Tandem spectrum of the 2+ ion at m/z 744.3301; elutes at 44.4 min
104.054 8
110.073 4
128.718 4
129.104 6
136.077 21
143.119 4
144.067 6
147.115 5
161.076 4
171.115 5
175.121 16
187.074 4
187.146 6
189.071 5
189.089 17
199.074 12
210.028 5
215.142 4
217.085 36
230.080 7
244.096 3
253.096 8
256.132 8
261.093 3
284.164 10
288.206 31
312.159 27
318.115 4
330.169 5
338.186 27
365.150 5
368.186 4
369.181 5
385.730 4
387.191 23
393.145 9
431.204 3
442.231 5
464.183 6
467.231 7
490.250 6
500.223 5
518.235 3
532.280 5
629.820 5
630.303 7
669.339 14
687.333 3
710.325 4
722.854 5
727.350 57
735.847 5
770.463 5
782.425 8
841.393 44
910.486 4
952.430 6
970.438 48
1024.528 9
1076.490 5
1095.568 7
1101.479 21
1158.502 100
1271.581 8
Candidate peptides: {"DTIGMENPYEYR": "90%"}
Modified residues: none; Molecular formula: C64H94N16O23S; Calculated monoisotopic mass: 1486.6398 Da; Error: +3.9 ppm; Matched intensity: 71%; Cleavages seen: 9 of 11
Labelled peaks:
104.054 8 [imm M]
110.073 4 [n/a]
128.718 4 [n/a]
129.104 6 [n/a]
136.077 21 [imm Y]
143.119 4 [internal-IG-CO]
144.067 6 [n/a]
147.115 5 [n/a]
161.076 4 [internal-GM-CO]
171.115 5 [internal-IG]
175.121 16 [y1]
187.074 4 [n/a]
187.146 6 [internal-TI-CO]
189.071 5 [internal-GM]
189.089 17 [a2]
199.074 12 [b2-H2O]
210.028 5 [n/a]
215.142 4 [internal-TI]
217.085 36 [b2]
230.080 7 [n/a]
244.096 3 [internal-EN]
253.096 8 [n/a]
256.132 8 [n/a]
261.093 3 [internal-ME]
284.164 10 [n/a]
288.206 31 [n/a]
312.159 27 [b3-H2O]
318.115 4 [internal-GME]
330.169 5 [b3]
338.186 27 [y2]
365.150 5 [n/a]
368.186 4 [n/a]
369.181 5 [b4-H2O]
385.730 4 [n/a]
387.191 23 [b4]
393.145 9 [n/a]
431.204 3 [internal-IGME]
442.231 5 [n/a]
464.183 6 [n/a]
467.231 7 [y3]
490.250 6 [n/a]
500.223 5 [b5-H2O]
518.235 3 [b5]
532.280 5 [n/a]
629.820 5 [n/a]
630.303 7 [n/a]
669.339 14 [n/a]
687.333 3 [n/a]
710.325 4 [y5-NH3]
722.854 5 [n/a]
727.350 57 [y5]
735.847 5 [n/a]
770.463 5 [n/a]
782.425 8 [n/a]
841.393 44 [y6]
910.486 4 [n/a]
952.430 6 [y7-H2O]
970.438 48 [y7]
1024.528 9 [n/a]
1076.490 5 [n/a]
1095.568 7 [n/a]
1101.479 21 [y8]
1158.502 100 [y9]
1271.581 8 [y10]

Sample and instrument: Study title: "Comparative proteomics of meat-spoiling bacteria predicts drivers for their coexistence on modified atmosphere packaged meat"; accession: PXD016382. Sample conditions: material: bacterial cells; medium: meat simulation medium; time: exponential growth phase. For digestion, trypsin was used. Fragmentation was carried out by HCD, with Q Exactive HF-X as the instrument.